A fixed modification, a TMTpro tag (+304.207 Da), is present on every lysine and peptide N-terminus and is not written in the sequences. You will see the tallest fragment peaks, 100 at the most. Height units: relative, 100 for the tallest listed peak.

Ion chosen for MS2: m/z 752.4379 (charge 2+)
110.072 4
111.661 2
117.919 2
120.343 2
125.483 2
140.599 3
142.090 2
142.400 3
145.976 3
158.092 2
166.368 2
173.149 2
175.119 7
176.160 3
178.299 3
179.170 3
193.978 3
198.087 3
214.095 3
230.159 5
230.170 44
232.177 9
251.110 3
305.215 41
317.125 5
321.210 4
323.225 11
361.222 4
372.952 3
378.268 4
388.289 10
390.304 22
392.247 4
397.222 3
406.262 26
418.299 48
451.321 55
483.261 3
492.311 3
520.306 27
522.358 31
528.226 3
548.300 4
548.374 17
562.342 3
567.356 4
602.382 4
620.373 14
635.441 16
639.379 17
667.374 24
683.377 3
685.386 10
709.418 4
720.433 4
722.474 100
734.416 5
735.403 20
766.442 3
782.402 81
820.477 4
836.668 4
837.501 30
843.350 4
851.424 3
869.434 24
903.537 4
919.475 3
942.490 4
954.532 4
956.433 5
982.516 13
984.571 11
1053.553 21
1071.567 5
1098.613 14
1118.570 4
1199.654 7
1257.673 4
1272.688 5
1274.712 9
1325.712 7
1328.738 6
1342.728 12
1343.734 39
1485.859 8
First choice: TNFN[Deamidated]SLAK, very high, 99%
Monoisotopic mass: 1502.8590 Da | Matched intensity: 54% | From protein: sn-1-specific diacylglycerol lipase ABHD11 (Abhd11, Q8K4F5) | Species: Mus musculus | Measured neutral mass: 1502.861 Da | Stretches of unproven order: none
Identified fragments:
- y1+, 451.321
- y2+, 522.358
- y3+, 635.441
- y4+, 722.474
- y5+, 837.501
- y6+, 984.571
- y7+, 1098.613
- b1+, 406.262
- b2+, 520.306
- b3+, 667.374
- b4+, 782.402
- b5+, 869.434
- b6+, 982.516
- b7+, 1053.553
- y5-NH3+, 820.477
- b5-H2O+, 851.424
- a1+, 378.268
- a2+, 492.311
- a3+, 639.379
- tag ion, 305.215

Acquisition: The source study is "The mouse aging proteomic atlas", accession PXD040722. The analysed material came from Mus musculus. Proteolysis: trypsin. Instrument used: Orbitrap Fusion Lumos.